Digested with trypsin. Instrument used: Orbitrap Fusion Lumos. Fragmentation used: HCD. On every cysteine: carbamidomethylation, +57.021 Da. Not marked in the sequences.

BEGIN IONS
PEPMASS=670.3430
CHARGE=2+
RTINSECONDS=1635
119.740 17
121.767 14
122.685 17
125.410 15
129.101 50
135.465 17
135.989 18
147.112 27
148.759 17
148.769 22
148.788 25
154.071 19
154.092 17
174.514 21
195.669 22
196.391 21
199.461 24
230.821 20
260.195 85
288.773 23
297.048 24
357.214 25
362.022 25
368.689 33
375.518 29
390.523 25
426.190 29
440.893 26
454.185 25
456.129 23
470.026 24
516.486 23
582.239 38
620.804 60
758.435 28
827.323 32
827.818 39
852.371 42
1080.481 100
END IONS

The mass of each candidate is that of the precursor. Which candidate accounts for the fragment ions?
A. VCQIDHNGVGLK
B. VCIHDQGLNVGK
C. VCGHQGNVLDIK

(C)

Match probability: 0.99
Marked peaks:
129.101,y1-H2O
147.112,y1
260.195,y2
357.214,y3-H2O
426.190,a4
454.185,b4
582.239,b5
620.804,y11 2+
758.435,y7
852.371,b8
1080.481,b10